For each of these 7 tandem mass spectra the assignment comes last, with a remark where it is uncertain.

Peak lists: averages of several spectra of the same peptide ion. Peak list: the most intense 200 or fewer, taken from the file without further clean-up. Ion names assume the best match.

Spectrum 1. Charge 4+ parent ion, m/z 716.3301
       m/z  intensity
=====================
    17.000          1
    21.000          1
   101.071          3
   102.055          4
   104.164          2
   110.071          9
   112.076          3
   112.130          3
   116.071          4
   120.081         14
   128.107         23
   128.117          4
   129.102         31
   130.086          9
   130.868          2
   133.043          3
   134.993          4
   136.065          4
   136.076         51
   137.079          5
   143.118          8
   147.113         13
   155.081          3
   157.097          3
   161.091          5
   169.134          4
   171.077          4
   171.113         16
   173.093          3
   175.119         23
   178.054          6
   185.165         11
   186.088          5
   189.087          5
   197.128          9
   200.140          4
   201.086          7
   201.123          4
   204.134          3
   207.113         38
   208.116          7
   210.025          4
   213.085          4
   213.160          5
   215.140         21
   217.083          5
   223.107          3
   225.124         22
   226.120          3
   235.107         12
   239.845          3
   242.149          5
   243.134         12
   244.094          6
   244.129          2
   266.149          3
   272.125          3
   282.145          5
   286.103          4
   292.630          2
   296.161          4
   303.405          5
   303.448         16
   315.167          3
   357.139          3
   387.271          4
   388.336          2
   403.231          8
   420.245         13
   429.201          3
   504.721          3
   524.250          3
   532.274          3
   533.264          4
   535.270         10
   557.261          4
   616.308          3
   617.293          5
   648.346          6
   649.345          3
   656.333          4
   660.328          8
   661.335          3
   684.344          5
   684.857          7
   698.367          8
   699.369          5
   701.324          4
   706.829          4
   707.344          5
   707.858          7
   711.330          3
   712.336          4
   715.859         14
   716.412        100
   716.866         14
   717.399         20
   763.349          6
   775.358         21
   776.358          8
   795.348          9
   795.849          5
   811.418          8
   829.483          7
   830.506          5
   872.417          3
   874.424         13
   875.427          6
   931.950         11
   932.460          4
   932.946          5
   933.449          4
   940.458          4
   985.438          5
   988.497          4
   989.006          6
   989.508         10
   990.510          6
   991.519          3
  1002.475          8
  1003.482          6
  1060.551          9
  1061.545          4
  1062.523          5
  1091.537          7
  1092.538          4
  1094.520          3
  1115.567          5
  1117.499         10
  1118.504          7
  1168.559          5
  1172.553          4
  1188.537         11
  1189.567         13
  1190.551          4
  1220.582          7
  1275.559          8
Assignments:
- immonium Y, 136.076
- a_2, 207.113
- y_1-H2O, 129.102
- y_4, 420.245
- y_1, 147.113
- b_2, 235.107
- y_17++, 931.950
- y_18++ 2nd isotope, 989.508
- y_5, 535.270
- immonium H, 110.071
- y_1-NH3, 130.086
- y_7, 811.418
- y_12++ isotope, 684.857
- a_2 isotope, 208.116
- y_18++ isotope, 989.006
- y_6, 648.346
- immonium Y isotope, 137.079
- y_17++ 2nd isotope, 932.946
- internal LGA, 242.149
- y_10, 1168.559
- y_12++, 684.344
- y_18++, 988.497
- y_17++ isotope, 932.460
- y_8, 940.458
- immonium E, 102.055
- y_17++ 3rd isotope, 933.449
- y_6 isotope, 649.345
- internal AKD, 315.167
Best candidate: AYSTDSN(deam)M(ox)LGATHEAKDLEYLN(deam)SSVK
Estimated probability: 90%
Close rivals: none
PTMs: deamidation on N7, oxidation on M8 and deamidation on N22; Intensity explained: 27%

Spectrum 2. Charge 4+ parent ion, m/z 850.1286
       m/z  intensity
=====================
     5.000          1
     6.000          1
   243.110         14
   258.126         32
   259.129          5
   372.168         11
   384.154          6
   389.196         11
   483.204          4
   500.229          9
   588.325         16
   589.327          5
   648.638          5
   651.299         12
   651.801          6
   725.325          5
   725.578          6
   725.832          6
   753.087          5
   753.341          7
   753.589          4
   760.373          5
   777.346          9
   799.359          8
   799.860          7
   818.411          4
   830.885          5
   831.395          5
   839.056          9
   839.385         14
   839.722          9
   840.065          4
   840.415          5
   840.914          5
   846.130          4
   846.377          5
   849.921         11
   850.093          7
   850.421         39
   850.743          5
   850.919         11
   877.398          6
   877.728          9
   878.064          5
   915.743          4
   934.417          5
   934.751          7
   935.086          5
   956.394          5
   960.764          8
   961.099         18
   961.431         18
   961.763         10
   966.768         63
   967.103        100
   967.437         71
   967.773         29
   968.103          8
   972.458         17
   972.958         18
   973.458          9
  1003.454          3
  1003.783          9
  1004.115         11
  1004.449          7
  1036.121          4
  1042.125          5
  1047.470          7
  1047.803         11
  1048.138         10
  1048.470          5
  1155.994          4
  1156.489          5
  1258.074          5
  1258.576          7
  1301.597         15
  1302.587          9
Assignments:
- y_29+++ isotope, 967.103
- y_29+++ 2nd isotope, 967.437
- y_29+++, 966.768
- b_2, 258.126
- y_29+++ 3rd isotope, 967.773
- y_20++ isotope, 972.958
- y_20++, 972.458
- y_6, 588.325
- y_14, 1301.597
- internal NQ, 243.110
- y_25+++ isotope, 839.385
- y_14++, 651.299
- y_31+++ isotope, 1047.803
- b_3, 372.168
- y_31+++ 2nd isotope, 1048.138
- b_4, 500.229
- y_20++ 2nd isotope, 973.458
- y_14 isotope, 1302.587
- y_25+++, 839.056
- y_25+++ 2nd isotope, 839.722
- y_26+++ isotope, 877.728
- y_28+++ isotope, 934.751
- y_25++ isotope, 1258.576
- y_31+++, 1047.470
- y_26+++, 877.398
- y_14++ isotope, 651.801
- internal PGNN(deam), 384.154
- y_31+++ 3rd isotope, 1048.470
- y_26+++ 2nd isotope, 878.064
- y_25++, 1258.074
- y_18++, 830.885
- y_28+++, 934.417
- y_8, 760.373
- y_20+++, 648.638
- y_18++ isotope, 831.395
- b_2 isotope, 259.129
- y_6 isotope, 589.327
- y_28+++ 2nd isotope, 935.086
- b_4-NH3, 483.204
- y_25+++ 3rd isotope, 840.065
Best candidate: AWNQPGNN(deam)GQDRDPWGSSKPGGNSEGN(deam)GNKGGR
Estimated probability: 75%
Close rivals: AWNQPGN(deam)NGQDRDPWGSSKPGGNSEGN(deam)GNKGGR, probability 15%

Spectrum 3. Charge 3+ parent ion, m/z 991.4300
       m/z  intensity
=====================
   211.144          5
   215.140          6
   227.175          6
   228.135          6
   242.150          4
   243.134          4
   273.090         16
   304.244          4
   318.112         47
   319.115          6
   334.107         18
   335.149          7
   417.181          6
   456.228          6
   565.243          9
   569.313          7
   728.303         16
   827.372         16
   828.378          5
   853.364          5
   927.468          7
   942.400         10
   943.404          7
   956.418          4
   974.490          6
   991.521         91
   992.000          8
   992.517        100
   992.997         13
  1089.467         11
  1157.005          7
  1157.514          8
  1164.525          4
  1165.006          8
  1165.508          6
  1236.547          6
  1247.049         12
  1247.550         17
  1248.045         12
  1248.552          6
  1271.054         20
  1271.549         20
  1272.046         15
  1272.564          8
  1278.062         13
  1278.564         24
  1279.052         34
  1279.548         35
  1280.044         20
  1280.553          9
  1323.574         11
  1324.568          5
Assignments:
- b_3, 318.112
- y_21++ 2nd isotope, 1279.548
- y_21++ isotope, 1279.052
- y_21++, 1278.564
- y_21++ 3rd isotope, 1280.044
- y_5, 728.303
- y_6, 827.372
- y_8, 1089.467
- y_10, 1323.574
- y_7, 942.400
- y_4, 565.243
- y_2, 335.149
- internal PMGGLL, 569.313
- y_7 isotope, 943.404
- internal PMGGL, 456.228
- internal GGL, 228.135
- b_4, 417.181
- b_3 isotope, 319.115
- internal LL, 227.175
- y_9, 1236.547
- y_6 isotope, 828.378
- y_10 isotope, 1324.568
- y_19++, 1164.525
Best candidate: DAMVPMGGLLC(cam)M(ox)KDNSFFDVYTEC(cam)R
Estimated probability: 80%
Close rivals: DAMVPM(ox)GGLLC(cam)MKDNSFFDVYTEC(cam)R, probability 10%

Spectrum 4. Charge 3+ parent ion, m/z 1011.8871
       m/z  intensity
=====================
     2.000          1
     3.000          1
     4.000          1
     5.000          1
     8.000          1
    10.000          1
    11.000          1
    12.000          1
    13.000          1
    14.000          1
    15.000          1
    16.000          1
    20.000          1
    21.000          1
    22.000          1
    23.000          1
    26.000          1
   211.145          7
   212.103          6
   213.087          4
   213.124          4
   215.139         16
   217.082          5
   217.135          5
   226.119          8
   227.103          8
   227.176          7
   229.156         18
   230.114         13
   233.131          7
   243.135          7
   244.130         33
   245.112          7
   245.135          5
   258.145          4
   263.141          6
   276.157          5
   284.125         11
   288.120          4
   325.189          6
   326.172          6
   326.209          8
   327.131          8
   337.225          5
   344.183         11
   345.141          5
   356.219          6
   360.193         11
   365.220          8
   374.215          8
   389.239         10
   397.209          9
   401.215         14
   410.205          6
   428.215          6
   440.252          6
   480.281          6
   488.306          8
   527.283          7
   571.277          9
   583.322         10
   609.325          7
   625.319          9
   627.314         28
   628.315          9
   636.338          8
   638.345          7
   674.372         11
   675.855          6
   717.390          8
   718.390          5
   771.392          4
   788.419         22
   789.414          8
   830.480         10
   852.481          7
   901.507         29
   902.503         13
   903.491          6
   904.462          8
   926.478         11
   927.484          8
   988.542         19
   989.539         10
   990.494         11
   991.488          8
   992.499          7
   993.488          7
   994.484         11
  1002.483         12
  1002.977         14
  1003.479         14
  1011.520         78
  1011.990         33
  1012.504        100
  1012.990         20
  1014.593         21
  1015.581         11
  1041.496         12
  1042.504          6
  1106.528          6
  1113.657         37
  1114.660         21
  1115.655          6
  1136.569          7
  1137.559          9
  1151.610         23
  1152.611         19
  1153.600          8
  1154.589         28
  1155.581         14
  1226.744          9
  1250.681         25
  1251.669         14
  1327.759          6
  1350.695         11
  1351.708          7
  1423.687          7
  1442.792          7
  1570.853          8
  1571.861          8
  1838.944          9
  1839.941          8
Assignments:
- y_10, 1113.657
- y_8, 901.507
- b_12, 1154.589
- y_7, 788.419
- y_10 isotope, 1114.660
- y_9, 1014.593
- y_19-NH3++, 988.542
- b_12 isotope, 1155.581
- y_8 isotope, 902.503
- b_11, 1041.496
- y_6, 674.372
- b_14, 1350.695
- y_9 isotope, 1015.581
- b_10, 926.478
- y_3, 389.239
- b_12-NH3, 1137.559
- y_11, 1226.744
- y_15, 1570.853
- y_7 isotope, 789.414
- y_15 isotope, 1571.861
- y_4, 488.306
- b_10 isotope, 927.484
- b_14 isotope, 1351.708
- y_13, 1442.792
- b_12-H2O, 1136.569
- internal DLP, 326.172
- y_10 2nd isotope, 1115.655
- b_11 isotope, 1042.504
- internal AQDL, 428.215
- y_12, 1327.759
- b_5-NH3, 410.205
- y_8 2nd isotope, 903.491
- internal GADT, 345.141
- y_2, 276.157
- y_2-H2O, 258.145
- y_7-NH3, 771.392
- internal ADT, 288.120
Best candidate: AQAGVAQTAQDLPVLGADTIVILNGEVLEK
Estimated probability: 99%
Close rivals: none
PTMs: none; Intensity explained: 32%

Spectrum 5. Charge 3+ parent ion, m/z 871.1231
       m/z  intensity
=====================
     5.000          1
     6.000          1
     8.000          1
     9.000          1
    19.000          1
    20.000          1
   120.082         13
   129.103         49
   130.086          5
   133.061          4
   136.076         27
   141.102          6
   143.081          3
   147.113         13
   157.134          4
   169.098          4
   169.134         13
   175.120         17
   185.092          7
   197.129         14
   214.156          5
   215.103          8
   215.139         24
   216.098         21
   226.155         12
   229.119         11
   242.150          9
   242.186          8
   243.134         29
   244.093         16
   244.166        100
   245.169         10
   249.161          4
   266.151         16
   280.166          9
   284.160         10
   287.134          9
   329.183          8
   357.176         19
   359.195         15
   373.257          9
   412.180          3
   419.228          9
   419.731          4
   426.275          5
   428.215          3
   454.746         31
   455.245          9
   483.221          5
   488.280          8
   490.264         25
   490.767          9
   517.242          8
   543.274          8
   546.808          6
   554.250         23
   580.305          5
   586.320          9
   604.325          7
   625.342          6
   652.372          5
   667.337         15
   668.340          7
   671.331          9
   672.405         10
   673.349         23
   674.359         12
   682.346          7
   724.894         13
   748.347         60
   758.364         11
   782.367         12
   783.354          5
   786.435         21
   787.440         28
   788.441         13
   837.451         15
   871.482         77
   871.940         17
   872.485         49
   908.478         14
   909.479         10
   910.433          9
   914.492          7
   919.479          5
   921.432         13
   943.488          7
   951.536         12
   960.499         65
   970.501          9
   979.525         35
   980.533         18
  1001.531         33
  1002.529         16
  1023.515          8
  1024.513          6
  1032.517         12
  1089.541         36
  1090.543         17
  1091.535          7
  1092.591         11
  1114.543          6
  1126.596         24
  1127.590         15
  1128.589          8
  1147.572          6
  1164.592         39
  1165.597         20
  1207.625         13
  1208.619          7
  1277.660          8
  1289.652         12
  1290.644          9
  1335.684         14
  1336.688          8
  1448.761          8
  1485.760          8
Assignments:
- y_10, 1089.541
- y_7, 787.440
- immonium Y, 136.076
- b_11, 1126.596
- y_10 isotope, 1090.543
- y_1, 175.120
- b_11 isotope, 1127.590
- y_7 isotope, 788.441
- y_9, 1032.517
- y_12, 1289.652
- y_6, 672.405
- y_12 isotope, 1290.644
- y_3, 373.257
- b_11 2nd isotope, 1128.589
- b_5, 517.242
- y_4, 488.280
- y_10 2nd isotope, 1091.535
- a_2, 141.102
- b_2, 169.098
Best candidate: APYGQPQLSLAPVSLGNMDAIDVVR
Estimated probability: 90%
Close rivals: none
PTMs: none; Intensity explained: 16%

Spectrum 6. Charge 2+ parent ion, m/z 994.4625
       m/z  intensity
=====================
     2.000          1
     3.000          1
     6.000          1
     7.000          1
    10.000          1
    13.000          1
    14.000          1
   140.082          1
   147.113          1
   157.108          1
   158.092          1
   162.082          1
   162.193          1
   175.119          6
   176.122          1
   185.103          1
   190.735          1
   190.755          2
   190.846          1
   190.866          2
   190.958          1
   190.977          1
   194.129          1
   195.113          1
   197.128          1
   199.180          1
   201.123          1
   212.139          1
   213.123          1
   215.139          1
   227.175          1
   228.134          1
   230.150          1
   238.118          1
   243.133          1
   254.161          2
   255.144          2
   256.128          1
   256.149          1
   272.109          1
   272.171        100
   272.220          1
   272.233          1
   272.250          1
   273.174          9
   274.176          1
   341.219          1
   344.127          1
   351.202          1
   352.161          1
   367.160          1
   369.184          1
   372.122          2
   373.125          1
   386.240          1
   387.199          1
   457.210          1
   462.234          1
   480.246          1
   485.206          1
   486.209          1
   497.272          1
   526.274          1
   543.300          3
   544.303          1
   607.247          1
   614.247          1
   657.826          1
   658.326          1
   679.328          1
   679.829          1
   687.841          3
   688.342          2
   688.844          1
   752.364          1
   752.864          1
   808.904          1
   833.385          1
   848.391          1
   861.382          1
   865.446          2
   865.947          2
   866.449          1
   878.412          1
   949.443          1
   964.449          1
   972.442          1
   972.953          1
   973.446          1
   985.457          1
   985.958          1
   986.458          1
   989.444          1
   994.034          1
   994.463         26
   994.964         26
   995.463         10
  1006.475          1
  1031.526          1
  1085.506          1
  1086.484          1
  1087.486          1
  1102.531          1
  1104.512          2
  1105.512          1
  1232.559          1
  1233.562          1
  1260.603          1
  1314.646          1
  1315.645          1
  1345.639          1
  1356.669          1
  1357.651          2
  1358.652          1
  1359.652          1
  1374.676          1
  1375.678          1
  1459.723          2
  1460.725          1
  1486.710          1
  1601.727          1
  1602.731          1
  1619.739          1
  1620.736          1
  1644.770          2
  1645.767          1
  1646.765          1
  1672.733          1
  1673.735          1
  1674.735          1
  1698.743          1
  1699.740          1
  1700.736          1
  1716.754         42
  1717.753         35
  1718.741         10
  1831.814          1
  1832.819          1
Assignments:
- y_2, 272.171
- b_15, 1716.754
- b_15 isotope, 1717.753
- prec++, 994.463
- prec++ isotope, 994.964
- b_15 2nd isotope, 1718.741
- prec++ 2nd isotope, 995.463
- y_1, 175.119
- y_12++, 687.841
- y_4, 543.300
- y_2-NH3, 255.144
- y_15++, 865.446
- y_12++ isotope, 688.342
- y_15++ isotope, 865.947
- b_3, 372.122
- y_2-H2O, 254.161
- y_12-NH3, 1357.651
- b_4, 485.206
- y_12-NH3 isotope, 1358.652
- y_12-NH3++, 679.328
- prec-H2O++ isotope, 985.958
- b_15-H2O isotope, 1699.740
- internal LE, 243.133
- y_12, 1374.676
- b_15-H2O, 1698.743
- prec-H2O++, 985.457
- y_15++ 2nd isotope, 866.449
- a_4, 457.210
- y_12++ 2nd isotope, 688.844
- y_12-NH3++ isotope, 679.829
- internal PGTLQ, 497.272
- y_1-NH3, 158.092
- y_4 isotope, 544.303
- y_12 isotope, 1375.678
- prec-H2O++ 2nd isotope, 986.458
- b_5, 614.247
- y_1-H2O, 157.108
- a_3, 344.127
- y_7-NH3, 861.382
- b_15-H2O 2nd isotope, 1700.736
- b_14, 1601.727
- y_8-NH3, 989.444
- y_3, 387.199
- y_1 isotope, 176.122
- b_4 isotope, 486.209
- y_12-H2O, 1356.669
- y_12-NH3 2nd isotope, 1359.652
- y_3-H2O, 369.184
- y_13++, 752.364
- y_4-NH3, 526.274
- y_9-NH3, 1102.531
- y_7, 878.412
- b_14 isotope, 1602.731
- b_3 isotope, 373.125
- internal IL, 227.175
- y_8, 1006.475
- internal PGT, 256.128
- y_5, 658.326
- internal IL-CO, 199.180
- internal TL-H2O, 197.128
- y_14++, 808.904
- y_11-NH3, 1260.603
- y_2-NH3 isotope, 256.149
- y_13++ isotope, 752.864
- internal TL, 215.139
- b_9-H2O, 964.449
- internal PGT-H2O, 238.118
- internal LQGY, 462.234
Best candidate: C(pyrocam)DILEPGTLQGYDRDPR
Estimated probability: 90%
Close rivals: none
PTMs: cyclised carbamidomethylation on C1; Intensity explained: 88%

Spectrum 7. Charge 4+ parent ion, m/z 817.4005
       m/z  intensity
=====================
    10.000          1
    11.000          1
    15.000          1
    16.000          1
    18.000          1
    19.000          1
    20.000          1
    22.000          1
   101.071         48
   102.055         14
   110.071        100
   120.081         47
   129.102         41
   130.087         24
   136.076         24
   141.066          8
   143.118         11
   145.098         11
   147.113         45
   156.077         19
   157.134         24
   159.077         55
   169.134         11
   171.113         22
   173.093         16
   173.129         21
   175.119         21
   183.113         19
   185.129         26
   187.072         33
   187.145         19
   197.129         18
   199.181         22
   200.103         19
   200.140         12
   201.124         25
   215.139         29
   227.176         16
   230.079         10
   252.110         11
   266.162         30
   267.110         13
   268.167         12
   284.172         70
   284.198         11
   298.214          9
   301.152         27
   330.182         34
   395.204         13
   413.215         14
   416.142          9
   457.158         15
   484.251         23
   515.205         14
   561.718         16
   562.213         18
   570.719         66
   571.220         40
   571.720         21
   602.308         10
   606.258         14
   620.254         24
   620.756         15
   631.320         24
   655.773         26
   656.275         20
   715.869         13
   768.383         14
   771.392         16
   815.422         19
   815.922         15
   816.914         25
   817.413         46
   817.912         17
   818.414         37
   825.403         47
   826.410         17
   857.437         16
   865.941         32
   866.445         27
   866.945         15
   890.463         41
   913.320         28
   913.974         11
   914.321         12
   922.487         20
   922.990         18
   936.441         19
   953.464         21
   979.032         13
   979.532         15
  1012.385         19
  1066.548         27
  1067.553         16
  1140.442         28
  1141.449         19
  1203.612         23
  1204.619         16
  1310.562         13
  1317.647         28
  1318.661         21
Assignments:
- immonium H, 110.071
- y_2, 284.172
- a_2, 159.077
- immonium Q, 101.071
- immonium F, 120.081
- y_7, 825.403
- prec++++, 817.413
- y_1, 147.113
- y_1-H2O, 129.102
- b_2, 187.072
- y_15++, 865.941
- y_2-H2O, 266.162
- internal LT, 215.139
- b_11, 1140.442
- b_9, 913.320
- y_11, 1317.647
- internal TAQ, 301.152
- y_9, 1066.548
- y_15++ isotope, 866.445
- internal AL, 185.129
- y_5, 631.320
- y_1-NH3, 130.087
- internal AL-CO, 157.134
- y_4, 484.251
- y_10, 1203.612
- internal LL-CO, 199.181
- internal VA, 171.113
- y_8, 953.464
- y_11 isotope, 1318.661
- y_16++, 922.487
- internal AQ, 200.103
- y_8-NH3, 936.441
- b_10, 1012.385
- y_14++, 815.422
- b_11 isotope, 1141.449
- internal LT-CO, 187.145
- internal LT-H2O, 197.129
- y_16++ isotope, 922.990
- y_7 isotope, 826.410
- internal TA, 173.093
- y_15-NH3++, 857.437
- y_10 isotope, 1204.619
- y_9 isotope, 1067.553
- y_13-NH3++, 771.392
- internal LL, 227.176
- y_15++ 2nd isotope, 866.945
- y_17++ isotope, 979.532
- y_14++ isotope, 815.922
- y_6, 768.383
- immonium E, 102.055
- y_3, 413.215
- y_12++, 715.869
- internal EH, 267.110
- b_13, 1310.562
- y_17++, 979.032
- y_3-H2O, 395.204
- b_9 isotope, 914.321
- internal VA-CO, 143.118
- internal VAL, 284.198
- internal TA-CO, 145.098
- y_16-NH3++, 913.974
- internal NH, 252.110
- internal ND, 230.079
- y_10++, 602.308
- internal ALL, 298.214
- b_4, 416.142
Best candidate: DANDTGSTEVQVALLTAQINHLQGHFAEHK with a sodium ion in place of a proton (+21.982 Da); the site is not settled
Estimated probability: 99%
Close rivals: none

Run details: The biological material was derived from Escherichia coli. Precursors were fragmented using HCD.